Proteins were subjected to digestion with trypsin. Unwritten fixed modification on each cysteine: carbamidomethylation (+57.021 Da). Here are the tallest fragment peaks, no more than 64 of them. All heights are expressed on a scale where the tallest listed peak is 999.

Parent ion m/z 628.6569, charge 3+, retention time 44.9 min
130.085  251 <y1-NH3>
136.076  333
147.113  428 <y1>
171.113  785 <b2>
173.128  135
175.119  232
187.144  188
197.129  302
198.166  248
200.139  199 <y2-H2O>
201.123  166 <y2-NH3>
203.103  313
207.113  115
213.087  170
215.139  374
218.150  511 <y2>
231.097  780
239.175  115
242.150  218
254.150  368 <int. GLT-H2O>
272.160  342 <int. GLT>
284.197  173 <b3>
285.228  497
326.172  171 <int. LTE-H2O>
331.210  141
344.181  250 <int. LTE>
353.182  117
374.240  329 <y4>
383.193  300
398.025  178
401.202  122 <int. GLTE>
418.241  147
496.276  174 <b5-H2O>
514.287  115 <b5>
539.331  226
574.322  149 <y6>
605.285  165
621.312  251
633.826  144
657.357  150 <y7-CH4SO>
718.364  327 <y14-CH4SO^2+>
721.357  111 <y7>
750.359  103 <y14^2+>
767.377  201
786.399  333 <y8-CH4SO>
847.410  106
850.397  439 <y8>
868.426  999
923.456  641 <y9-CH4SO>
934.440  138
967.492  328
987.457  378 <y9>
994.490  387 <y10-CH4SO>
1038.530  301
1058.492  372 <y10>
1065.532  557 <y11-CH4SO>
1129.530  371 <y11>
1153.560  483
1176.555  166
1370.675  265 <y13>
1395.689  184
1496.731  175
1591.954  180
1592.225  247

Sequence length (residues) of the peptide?
Its length is 18 residues.

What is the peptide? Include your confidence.
LGLTELQAAHEM[Oxidation]AEGVAK
How sure: confident, 99%
Runners-up: none

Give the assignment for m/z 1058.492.
At m/z 1058.492 the ion is y10, which denotes the last 10 residues (AHEMAEGVAK), charge 1+.

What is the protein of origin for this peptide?
Taurocyamine kinase (Smp_194770, P16641), residues 721 to 738 (not unique: other genes encoding it, 1).

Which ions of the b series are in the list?
b2, b3 and b5.

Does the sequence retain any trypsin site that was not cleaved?
No missed cleavages.